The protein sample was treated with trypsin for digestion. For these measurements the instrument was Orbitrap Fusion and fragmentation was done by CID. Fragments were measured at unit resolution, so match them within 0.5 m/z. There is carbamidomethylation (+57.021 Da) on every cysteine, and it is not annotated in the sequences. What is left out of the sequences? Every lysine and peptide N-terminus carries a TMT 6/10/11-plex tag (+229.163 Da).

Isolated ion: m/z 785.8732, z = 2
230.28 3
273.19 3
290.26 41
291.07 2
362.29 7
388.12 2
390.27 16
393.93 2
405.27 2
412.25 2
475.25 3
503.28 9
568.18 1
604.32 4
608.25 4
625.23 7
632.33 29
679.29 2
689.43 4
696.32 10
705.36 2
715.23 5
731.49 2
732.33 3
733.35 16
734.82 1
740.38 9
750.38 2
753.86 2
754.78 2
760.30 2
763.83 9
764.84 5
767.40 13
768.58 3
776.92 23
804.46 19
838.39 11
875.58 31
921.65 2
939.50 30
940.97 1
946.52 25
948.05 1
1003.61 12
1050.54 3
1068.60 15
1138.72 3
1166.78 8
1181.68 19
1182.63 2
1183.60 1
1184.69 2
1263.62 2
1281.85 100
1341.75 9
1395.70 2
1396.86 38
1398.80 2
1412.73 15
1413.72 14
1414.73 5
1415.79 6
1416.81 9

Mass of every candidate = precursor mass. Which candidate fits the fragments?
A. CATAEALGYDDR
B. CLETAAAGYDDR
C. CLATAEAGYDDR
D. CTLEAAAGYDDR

B. b and y ions matched: 11 for A, 21 for B, 15 for C and 18 for D.

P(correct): 99%
Annotation:
y2-NH3: 273.19
y2: 290.26
a1: 362.29
y3-NH3: 388.12
b1: 390.27
y3: 405.27
a2: 475.25
b2: 503.28
a3: 604.32
y5-NH3: 608.25
y5: 625.23
b3: 632.33
y6: 696.32
b4: 733.35
y7-NH3: 750.38
y7: 767.40
y7 isotope: 768.58
p-H2O++: 776.92
b5: 804.46
y8: 838.39
b6: 875.58
y9: 939.50
b7: 946.52
b8: 1003.61
y10-H2O: 1050.54
y10: 1068.60
a9: 1138.72
b9: 1166.78
y11: 1181.68
y11 isotope: 1182.63
b10-H2O: 1263.62
b10: 1281.85
b11: 1396.86